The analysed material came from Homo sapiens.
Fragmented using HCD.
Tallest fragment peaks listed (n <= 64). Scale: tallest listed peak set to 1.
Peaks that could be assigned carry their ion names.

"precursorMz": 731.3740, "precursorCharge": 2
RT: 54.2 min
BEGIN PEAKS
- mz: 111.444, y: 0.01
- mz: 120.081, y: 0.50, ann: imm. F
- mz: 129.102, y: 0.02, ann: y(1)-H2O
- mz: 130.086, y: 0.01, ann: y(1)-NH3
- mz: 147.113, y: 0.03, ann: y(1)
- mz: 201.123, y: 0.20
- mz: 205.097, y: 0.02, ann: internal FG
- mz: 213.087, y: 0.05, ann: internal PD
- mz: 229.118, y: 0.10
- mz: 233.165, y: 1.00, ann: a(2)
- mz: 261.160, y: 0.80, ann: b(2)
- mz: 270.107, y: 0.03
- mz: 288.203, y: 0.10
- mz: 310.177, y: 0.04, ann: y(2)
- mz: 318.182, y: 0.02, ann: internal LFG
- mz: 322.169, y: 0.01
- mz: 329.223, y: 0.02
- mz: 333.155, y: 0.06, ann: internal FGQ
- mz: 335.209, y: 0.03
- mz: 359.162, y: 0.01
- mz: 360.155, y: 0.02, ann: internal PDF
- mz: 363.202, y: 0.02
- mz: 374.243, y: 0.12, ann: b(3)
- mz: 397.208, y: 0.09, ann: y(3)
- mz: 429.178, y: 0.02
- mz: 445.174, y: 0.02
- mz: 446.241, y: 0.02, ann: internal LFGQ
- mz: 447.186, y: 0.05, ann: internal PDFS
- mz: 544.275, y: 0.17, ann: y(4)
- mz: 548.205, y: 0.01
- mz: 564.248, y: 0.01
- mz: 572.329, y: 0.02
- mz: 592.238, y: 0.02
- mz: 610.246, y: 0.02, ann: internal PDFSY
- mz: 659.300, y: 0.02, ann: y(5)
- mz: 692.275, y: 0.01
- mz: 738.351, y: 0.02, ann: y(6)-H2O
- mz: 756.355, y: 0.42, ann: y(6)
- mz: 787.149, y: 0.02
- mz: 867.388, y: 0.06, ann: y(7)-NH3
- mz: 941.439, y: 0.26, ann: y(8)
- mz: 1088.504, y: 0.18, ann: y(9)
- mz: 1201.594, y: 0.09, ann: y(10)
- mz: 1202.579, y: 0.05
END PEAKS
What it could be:
1. LFLFGQPDFSYK	confident
Mods: none | Chemical formula: C73H100N14O18 | Error: -0.4 ppm | Intensity explained: 85% | Backbone bonds with an ion: 9 of 11 | Protein: Secreted frizzled-related protein 2 (SFRP2, Q96HF1) | Protein positions: 25-36 | Organism: Homo sapiens | Precursor neutral mass: 1460.733 Da | Stretches of unproven order: L1-F2, G5-Q6